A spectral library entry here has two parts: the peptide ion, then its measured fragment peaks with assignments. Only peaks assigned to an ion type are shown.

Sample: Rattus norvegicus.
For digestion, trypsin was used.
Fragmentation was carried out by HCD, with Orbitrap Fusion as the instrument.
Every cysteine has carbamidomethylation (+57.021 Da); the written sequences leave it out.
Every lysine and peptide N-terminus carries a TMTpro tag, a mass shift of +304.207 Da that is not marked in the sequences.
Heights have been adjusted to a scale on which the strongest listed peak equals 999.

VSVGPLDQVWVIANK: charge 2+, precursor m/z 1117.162
159.092	110	imm. W
244.093	52	internal DQ
268.165	37	internal GPL
286.155	87	internal VW
305.214	577	cleaved tag
326.171	102	internal PLD
343.161	47	internal DQV
376.288	399	a1
383.192	105	internal GPLD
385.223	38	internal VWV
404.283	999	b1
451.320	565	y1
454.229	50	internal PLDQ
463.320	37	a2
473.304	123	b2-H2O
491.315	731	b2
548.337	43	y2-NH3
553.297	47	internal PLDQV
562.388	187	a3
565.363	439	y2
572.373	153	b3-H2O
590.383	475	b3
636.400	583	y3
647.404	421	b4
749.484	371	y4
829.546	56	a6
848.552	204	y5
857.541	86	b6
972.569	270	b7
1034.632	186	y6
1100.627	220	b8
1101.629	228	b8 M+1
1133.700	43	y7
1134.701	55	y7 M+1
1171.700	57	a9
1199.697	221	b9
1358.783	56	y9-H2O
1385.776	52	b10
Conf.: 99%

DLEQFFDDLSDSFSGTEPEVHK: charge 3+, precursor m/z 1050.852
120.081	586	imm. F
199.107	77	internal EP-CO
201.123	89	internal LS
203.066	61	internal SD
207.113	61	internal SF-CO
227.103	236	internal EP
229.118	42	internal DL
235.108	64	internal SF
263.103	48	internal FD
267.149	46	internal FF-CO
272.087	69	internal SDS-H2O
290.098	64	internal SDS
294.693	328	y2^2
295.144	62	internal FF
298.139	53	internal DLS-H2O
305.214	175	cleaved tag
316.150	42	internal DLS
326.171	105	internal PEV
344.227	169	y3^2
378.130	266	internal FDD
408.748	41	y4^2
410.171	51	internal FFD
420.241	423	b1
451.320	918	y1
457.275	497	y5^2
463.230	77	internal PEVH
512.791	81	y6-H2O^2
525.198	111	internal FFDD
533.325	244	b2
588.379	999	y2
600.831	60	y8^2
634.372	54	a3
662.368	519	b3
687.447	312	y3
762.431	97	a4
790.426	935	b4
816.490	42	y4
909.500	106	a5
913.542	823	y5
937.495	556	b5
1024.575	77	y6-H2O
1042.585	67	y6
1084.562	111	b6
1085.565	115	b6 M+1
1199.589	144	b7
1200.656	117	y8
1287.685	117	y9
1314.617	365	b8
1427.703	91	b9
Conf.: 99%

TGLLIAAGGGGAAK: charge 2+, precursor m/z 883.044
284.197	41	internal GLL
305.214	266	cleaved tag
378.268	50	a1
406.262	296	b1
445.274	29	b2-H2O
451.320	574	y1
463.284	275	b2
522.357	271	y2
548.373	290	a3
576.368	876	b3
593.394	119	y3
650.416	91	y4
661.457	123	a4
671.441	24	b4-H2O
689.452	999	b4
707.437	132	y5
764.459	147	y6
774.541	83	a5
802.536	541	b5
821.480	448	y7
873.573	386	b6
874.037	51	precursor-H2O^2
892.517	350	y8
944.610	196	b7
963.554	475	y9
1001.631	51	b8
1058.652	58	b9
1076.638	159	y10
1115.675	43	b10
1172.696	37	b11
1173.700	42	b11 M+1
1189.722	95	y11
1243.733	92	b12
1302.806	31	y12
1314.770	49	b13
1359.829	62	y13
Conf.: 99%